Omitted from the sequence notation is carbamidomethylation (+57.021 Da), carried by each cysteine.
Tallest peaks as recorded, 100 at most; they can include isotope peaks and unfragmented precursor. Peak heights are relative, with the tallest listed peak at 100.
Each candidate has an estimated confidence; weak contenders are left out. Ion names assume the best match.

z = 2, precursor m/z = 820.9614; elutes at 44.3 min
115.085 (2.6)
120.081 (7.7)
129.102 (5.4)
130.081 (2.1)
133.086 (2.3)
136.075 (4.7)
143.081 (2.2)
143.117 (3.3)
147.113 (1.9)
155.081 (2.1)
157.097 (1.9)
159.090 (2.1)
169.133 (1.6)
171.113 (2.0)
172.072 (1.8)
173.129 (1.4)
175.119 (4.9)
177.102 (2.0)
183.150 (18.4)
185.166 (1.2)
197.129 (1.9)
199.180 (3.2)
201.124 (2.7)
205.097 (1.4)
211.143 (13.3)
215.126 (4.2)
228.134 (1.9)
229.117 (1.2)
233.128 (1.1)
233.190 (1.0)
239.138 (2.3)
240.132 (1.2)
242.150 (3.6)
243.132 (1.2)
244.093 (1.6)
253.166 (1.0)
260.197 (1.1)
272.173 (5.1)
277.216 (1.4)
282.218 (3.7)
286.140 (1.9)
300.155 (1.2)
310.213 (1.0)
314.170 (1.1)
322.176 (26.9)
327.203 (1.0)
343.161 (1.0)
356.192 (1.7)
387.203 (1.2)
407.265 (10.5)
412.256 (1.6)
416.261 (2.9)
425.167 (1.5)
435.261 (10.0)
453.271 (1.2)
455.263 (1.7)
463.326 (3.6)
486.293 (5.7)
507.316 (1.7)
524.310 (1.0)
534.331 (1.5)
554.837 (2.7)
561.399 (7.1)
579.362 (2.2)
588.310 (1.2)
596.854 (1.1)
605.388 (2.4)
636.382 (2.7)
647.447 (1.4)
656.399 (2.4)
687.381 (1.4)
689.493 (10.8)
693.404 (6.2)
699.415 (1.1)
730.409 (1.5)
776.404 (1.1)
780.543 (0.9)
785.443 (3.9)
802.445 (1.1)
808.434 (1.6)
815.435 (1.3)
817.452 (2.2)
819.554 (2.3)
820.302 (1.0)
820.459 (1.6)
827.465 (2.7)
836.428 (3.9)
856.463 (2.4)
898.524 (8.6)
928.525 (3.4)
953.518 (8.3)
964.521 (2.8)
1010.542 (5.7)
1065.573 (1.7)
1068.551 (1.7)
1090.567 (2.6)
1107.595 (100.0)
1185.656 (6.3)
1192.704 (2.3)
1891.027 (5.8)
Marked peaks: immonium Y at 136.075, internal PG at 155.081, y1 at 175.119, internal LP-CO at 183.150, a2 at 197.129, internal LP at 211.143, y2 at 272.173, internal PLV at 310.213, b3 at 322.176, a4 at 407.265, b4 at 435.261, b5 at 534.331, y5 at 579.362, y6 at 636.382, y7 at 693.404, y8 at 856.463, y9 at 953.518, y10 at 1010.542, y11-NH3 at 1090.567, y11 at 1107.595
Peptide matches:
- (pyro)-QLPLVPGPYGGPPIPR: firm
Formula: C79H121N19O19
Monoisotopic mass: 1639.9086 Da
Mass error: -0.2 ppm
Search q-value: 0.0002
Neutral mass: 1639.908 Da

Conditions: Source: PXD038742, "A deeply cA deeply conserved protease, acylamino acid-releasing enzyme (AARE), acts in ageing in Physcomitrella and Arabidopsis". Sample conditions: organism: Physcomitrella patens. Protease used: trypsin. Measured on Q Exactive.